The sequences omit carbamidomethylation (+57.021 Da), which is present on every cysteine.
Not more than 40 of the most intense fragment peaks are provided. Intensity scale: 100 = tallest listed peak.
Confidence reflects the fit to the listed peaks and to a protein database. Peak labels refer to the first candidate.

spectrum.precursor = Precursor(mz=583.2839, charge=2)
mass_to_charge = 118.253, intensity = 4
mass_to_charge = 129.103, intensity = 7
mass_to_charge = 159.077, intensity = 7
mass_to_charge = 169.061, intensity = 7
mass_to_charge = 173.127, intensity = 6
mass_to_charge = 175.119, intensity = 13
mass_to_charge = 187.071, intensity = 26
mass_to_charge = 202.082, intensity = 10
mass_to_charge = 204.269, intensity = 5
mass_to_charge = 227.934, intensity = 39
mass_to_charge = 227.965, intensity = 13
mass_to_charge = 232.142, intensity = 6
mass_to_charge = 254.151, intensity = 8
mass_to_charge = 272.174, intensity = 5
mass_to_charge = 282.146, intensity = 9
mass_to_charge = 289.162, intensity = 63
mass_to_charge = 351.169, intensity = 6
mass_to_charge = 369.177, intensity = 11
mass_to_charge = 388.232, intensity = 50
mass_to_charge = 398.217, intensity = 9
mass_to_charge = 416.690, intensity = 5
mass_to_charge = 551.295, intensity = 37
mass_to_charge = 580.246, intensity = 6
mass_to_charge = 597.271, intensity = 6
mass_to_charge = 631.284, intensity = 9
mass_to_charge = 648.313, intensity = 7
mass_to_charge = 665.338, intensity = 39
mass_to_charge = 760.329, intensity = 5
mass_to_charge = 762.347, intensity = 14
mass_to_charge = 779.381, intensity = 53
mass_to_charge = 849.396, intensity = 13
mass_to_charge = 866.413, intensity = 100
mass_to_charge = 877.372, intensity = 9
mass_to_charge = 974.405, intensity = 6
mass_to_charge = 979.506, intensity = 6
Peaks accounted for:
175.119,y1
232.142,y2
289.162,y3
388.232,y4
551.295,y5
665.338,y6
779.381,y7
866.413,y8
979.506,y9
187.071,b2
648.313,y6-NH3
762.347,y7-NH3
169.061,b2-H2O
282.146,b3-H2O
369.177,b4-H2O
760.329,b7-H2O
159.077,a2
202.082,SN internal
Likeliest peptide: EGLSNNYVGGR
Confidence in the match: near certain
Chemical formula: C48H76N16O18
Share of listed intensity explained: 75%
Cleavages seen: 9 of 10
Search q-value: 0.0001
From protein: FAD-dependent oxidoreductase domain-containing protein 1 (Foxred1, G5AXW7)
Taxon: Heterocephalus glaber

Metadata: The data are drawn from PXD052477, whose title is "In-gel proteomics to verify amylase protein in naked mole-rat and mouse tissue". The study covers Mus musculus and Heterocephalus glaber. Conditions of this sample: extract: in-gel tryptic digest. Proteolytic enzyme: trypsin. Acquisition: HCD on Orbitrap Exploris 480.